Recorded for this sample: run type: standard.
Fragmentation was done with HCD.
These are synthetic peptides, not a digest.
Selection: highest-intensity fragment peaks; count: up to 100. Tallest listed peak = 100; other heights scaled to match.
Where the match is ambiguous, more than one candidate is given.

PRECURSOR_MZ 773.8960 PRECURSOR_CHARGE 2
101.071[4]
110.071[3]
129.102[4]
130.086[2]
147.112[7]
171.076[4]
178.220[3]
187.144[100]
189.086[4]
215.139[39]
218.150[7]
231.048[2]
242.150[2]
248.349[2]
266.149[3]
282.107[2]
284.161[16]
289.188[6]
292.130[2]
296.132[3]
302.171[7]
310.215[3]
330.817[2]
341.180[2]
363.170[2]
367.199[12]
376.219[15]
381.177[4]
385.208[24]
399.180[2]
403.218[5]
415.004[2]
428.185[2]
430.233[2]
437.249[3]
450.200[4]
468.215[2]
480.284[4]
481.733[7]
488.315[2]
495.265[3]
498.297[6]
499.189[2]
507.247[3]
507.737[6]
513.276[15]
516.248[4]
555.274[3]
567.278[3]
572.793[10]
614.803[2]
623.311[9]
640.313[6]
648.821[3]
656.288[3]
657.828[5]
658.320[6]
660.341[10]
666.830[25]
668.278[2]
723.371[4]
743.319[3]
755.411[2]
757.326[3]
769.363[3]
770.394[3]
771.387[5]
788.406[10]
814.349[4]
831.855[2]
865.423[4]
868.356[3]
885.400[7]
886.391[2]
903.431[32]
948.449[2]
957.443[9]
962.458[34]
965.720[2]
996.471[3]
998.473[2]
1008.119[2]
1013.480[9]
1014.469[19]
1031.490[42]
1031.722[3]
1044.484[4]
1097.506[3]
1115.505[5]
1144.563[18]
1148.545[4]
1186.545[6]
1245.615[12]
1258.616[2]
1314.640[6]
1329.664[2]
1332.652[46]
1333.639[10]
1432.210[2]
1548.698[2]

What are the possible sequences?
TISTIQDQFHSAAK 0.99

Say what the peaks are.
187.144 [a2], 1332.652 [y12], 1031.490 [y9], 215.139 [b2], 903.431 [y8], 666.830 [y12^2], 385.208 [b4-H2O], 1014.469 [y9-NH3], 1144.563 [y10], 284.161 [b3-H2O], 376.219 [y4], 513.276 [y5], 1245.615 [y11], 660.341 [y6], 572.793 [y10^2], 788.406 [y7], 1013.480 [y9-H2O], 623.311 [y11^2], 302.171 [b3], 147.112 [y1], 218.150 [y2], 1314.640 [y12-H2O], 507.737 [y9-NH3^2], 498.297 [b5-H2O], 289.188 [y3], 658.320 [y12-NH3^2], 403.218 [b4], 657.828 [y12-H2O^2], 129.102 [y1-H2O], 171.076 [ST-H2O internal], 516.248 [y9^2], 189.086 [ST internal], 101.071 [imm(Q)], 723.371 [y13^2], 110.071 [imm(H)], 507.247 [y9-H2O^2], 770.394 [y7-H2O], 495.265 [y5-H2O], 1258.616 [b11], 242.150 [IQ internal], 130.086 [y1-NH3], 614.803 [y11-NH3^2]

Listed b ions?
b2, b3, b4 and b11.

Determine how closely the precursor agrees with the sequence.
Against the calculated m/z of 773.8966, the error is -0.8 ppm.

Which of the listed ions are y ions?
y1, y2, y3, y4, y5, y6, y7, y8, y9, y10, y11, y12 and y13.